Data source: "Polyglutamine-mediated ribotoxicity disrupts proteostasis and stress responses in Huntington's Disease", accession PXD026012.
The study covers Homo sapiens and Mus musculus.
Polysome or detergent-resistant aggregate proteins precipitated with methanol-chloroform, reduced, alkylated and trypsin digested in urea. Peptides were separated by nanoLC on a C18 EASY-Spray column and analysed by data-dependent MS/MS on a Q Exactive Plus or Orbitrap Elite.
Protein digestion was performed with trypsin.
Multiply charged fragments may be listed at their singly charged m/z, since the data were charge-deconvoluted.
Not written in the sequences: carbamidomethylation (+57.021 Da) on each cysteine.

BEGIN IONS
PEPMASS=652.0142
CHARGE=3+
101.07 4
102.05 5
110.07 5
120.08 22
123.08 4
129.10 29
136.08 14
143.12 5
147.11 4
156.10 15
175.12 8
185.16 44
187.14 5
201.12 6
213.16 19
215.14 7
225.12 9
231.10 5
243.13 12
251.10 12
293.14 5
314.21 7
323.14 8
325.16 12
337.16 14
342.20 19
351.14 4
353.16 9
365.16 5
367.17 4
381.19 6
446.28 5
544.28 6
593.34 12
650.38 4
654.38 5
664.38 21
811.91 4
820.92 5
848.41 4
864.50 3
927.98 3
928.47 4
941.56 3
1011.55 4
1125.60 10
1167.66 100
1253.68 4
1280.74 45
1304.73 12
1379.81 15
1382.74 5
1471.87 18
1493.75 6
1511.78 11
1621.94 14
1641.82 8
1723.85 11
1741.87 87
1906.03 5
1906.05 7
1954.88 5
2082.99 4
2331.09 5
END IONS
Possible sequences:
1) VITEEEKNFK[Lactyl]AFASLR (leaning, 75%)
2) something unlisted (doubtful, 25%)
Identified fragments: 1741.87 is y14, 185.16 is a2, 120.08 is imm(F), 664.38 is y6, 213.16 is b2, 593.34 is y5, 1723.85 is y14-18, 1511.78 is y12, 1125.60 is y9, 175.12 is y1, 314.21 is b3, 1493.75 is y12-18, 446.28 is y4, 102.05 is imm(E), 1382.74 is y11, 820.92 is y13^2, 1011.55 is y8, 1253.68 is y10, 811.91 is y13-18^2, 927.98 is y15^2, 864.50 is y7